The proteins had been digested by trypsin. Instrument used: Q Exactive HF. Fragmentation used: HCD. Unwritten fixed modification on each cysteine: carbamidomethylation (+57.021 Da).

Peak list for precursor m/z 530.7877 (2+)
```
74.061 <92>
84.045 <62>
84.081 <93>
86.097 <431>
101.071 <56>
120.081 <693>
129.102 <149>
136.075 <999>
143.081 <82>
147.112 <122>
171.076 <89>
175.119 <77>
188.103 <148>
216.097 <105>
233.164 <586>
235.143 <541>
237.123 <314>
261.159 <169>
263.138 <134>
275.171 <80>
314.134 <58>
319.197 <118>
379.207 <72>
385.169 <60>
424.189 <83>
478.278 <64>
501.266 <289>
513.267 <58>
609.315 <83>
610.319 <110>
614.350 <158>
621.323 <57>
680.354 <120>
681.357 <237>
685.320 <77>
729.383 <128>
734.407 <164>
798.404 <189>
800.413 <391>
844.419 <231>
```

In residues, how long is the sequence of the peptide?
It has 10 residues.

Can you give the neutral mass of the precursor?
Computed: 1059.561 Da. Method: (m/z − 1.00728) × 2.

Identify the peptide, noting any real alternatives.
1. FLADLPEGAK | 99%

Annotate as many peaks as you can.
84.045 → imm E-H2O
84.081 → imm K-NH3
86.097 → imm L/I
120.081 → imm F
129.102 → y1-H2O
147.112 → y1
233.164 → a2
261.159 → b2
275.171 → y3
501.266 → y5
614.350 → y6
729.383 → y7
800.413 → y8
Probable co-eluting peptide: NTYAMVGFR [z=2] - y1 175.119, b2 216.097, y3 379.207, y4 478.278, y5 609.315, y6 680.354